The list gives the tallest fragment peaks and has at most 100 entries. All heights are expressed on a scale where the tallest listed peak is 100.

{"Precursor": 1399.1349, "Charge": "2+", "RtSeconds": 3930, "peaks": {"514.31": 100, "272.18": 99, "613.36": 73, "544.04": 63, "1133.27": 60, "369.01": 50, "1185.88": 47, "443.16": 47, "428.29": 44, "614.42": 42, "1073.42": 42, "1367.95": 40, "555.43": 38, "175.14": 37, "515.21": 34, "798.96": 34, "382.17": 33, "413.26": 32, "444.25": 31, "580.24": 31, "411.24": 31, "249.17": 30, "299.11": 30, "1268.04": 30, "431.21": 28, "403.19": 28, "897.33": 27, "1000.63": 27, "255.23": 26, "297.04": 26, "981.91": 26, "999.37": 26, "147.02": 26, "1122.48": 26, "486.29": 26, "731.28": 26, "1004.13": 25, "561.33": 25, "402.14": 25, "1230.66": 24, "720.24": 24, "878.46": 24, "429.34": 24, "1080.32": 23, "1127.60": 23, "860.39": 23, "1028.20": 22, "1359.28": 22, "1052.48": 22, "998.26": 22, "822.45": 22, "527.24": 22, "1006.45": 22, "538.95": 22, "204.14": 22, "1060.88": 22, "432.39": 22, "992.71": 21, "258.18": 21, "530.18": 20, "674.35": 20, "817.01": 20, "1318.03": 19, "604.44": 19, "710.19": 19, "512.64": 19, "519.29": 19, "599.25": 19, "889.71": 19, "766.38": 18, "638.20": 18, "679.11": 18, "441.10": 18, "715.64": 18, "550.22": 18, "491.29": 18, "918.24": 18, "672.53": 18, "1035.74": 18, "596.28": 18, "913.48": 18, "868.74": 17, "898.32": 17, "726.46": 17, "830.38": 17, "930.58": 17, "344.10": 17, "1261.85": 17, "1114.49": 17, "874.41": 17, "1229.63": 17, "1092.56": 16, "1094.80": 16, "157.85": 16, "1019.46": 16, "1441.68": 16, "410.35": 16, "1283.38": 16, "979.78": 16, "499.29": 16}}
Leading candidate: EAGGIVSDFTGGHNYM(ox)M(ox)TGNIVAGNPR
Confidence: very strong, 99%
Explained intensity: 26%
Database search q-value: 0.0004
Fragment matches:
  175.14 y1
  258.18 b3
  272.18 y2
  428.29 b5
  443.16 y4
  499.29 a6
  514.31 y5
  515.21 y5 iso1
  527.24 b6
  596.28 b7-H2O
  613.36 y6
  726.46 y7
  822.45 y8-H2O
  1006.45 a11
  1073.42 b12-H2O
  1092.56 y20^2
  1127.60 y11-H2O
  1185.88 y22^2

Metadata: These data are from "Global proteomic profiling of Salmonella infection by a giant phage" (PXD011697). Species of origin: Salmonella phage SPN3US. Recorded for this sample: material: cells; medium: M9CA medium with glucose. Digestion enzyme: trypsin. For these measurements the instrument was Orbitrap Fusion Lumos. Fragment masses are of low resolution, good to about 0.5 m/z.